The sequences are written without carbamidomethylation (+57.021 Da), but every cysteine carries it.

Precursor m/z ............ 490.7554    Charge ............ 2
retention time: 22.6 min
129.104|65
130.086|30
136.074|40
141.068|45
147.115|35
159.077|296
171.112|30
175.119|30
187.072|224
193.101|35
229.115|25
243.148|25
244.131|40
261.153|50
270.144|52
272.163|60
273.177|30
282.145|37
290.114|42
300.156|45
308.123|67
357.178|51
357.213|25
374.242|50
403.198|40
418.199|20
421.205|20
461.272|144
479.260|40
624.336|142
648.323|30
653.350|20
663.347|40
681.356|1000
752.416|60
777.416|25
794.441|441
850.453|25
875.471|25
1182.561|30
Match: DAIGYSLNK [very strong, 99%]
Mods: none | Molecular formula: C43H69N11O15 | Monoisotopic mass: 979.4975 Da | Precursor error: -1.2 ppm | Matched intensity: 85% | Measured neutral mass: 979.496 Da
Annotation:
- 129.104: y1-H2O
- 130.086: y1-NH3
- 136.074: Y immonium
- 147.115: y1
- 159.077: a2
- 171.112: internal IG
- 187.072: b2
- 244.131: y2-NH3
- 261.153: y2
- 272.163: a3
- 282.145: b3-H2O
- 290.114: internal GYS-H2O
- 300.156: b3
- 308.123: internal GYS
- 357.178: b4
- 357.213: y3-NH3
- 374.242: y3
- 421.205: internal IGYS
- 461.272: y4
- 624.336: y5
- 663.347: y6-H2O
- 681.356: y6
- 777.416: y7-NH3
- 794.441: y7

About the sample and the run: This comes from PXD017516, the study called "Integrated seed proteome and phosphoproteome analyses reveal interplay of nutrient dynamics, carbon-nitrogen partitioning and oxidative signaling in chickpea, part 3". This sample is of Cicer arietinum origin. Phosphoproteome study of chickpea seeds across three sequential developmental phases (nutrient synthesis, accumulation and utilization), spanning the photoheterotrophic developing seed to mature and germinating seeds. TiO2-enriched phosphopeptides from each phase were analysed in triplicate. Phenol extraction with methanolic ammonium acetate precipitation, TFE-based in-solution trypsin digestion, TiO2 phosphopeptide enrichment; LC-MS/MS on TripleTOF 6600. Conditions of this sample: material: seed; extract: TiO2 phosphopeptide enrichment. The proteins were cleaved with trypsin. Measured on TripleTOF 6600.